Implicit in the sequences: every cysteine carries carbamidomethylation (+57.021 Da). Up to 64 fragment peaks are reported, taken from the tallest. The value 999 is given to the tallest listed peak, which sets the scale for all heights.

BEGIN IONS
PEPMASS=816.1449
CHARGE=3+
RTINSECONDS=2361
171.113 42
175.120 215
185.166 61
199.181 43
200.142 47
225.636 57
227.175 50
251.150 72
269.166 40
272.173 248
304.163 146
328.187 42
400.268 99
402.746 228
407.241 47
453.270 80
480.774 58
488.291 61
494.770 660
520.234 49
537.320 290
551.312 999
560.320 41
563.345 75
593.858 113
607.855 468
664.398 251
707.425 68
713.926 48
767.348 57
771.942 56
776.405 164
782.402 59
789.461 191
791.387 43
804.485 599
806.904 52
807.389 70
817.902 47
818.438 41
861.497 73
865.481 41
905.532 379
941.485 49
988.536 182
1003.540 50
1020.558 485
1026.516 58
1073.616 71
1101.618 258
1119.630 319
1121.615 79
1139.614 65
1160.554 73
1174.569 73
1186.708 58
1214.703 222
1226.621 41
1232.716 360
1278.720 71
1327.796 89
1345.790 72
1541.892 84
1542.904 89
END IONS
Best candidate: GIVHRPEAQLILVDTPGLHKPR, secure, 99%
Bond coverage: 15 of 21; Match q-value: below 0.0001; Precursor neutral mass: 2445.413 Da
Identified fragments: 175.120 is y1 +R; 272.173 is y2 +P; 400.268 is y3 +K; 537.320 is y4 +H; 269.166 is y4^2+; 707.425 is y6 +GL; 804.485 is y7 +P; 402.746 is y7^2+; 905.532 is y8 +T; 453.270 is y8^2+; 1020.558 is y9 +D; 1119.630 is y10 +V; 560.320 is y10^2+; 1232.716 is y11 +L; 1345.790 is y12 +I; 171.113 is b2 +GI; 407.241 is b4 +VH; 563.345 is b5 +R; 988.536 is b9; 494.770 is b9^2+; 1101.618 is b10 +L; 551.312 is b10^2+; 1214.703 is b11 +I; 607.855 is b11^2+; 1327.796 is b12 +L; 664.398 is b12^2+; 713.926 is b13^2+ +V; 1541.892 is b14 +D; 1003.540 is y9-17; 861.497 is b16-18^2+; 1073.616 is a10; 1186.708 is a11; 199.181 is internal-LI-28; 227.175 is internal-LI; 251.150 is internal-LH; 328.187 is internal-LVD; 1542.904 is b14 isotope

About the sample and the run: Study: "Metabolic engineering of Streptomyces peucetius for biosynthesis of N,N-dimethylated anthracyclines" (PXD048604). Species of origin: Streptomyces peucetius subsp. caesius. Digest: trypsin. Instrument used: Q Exactive HF. Fragmentation used: HCD.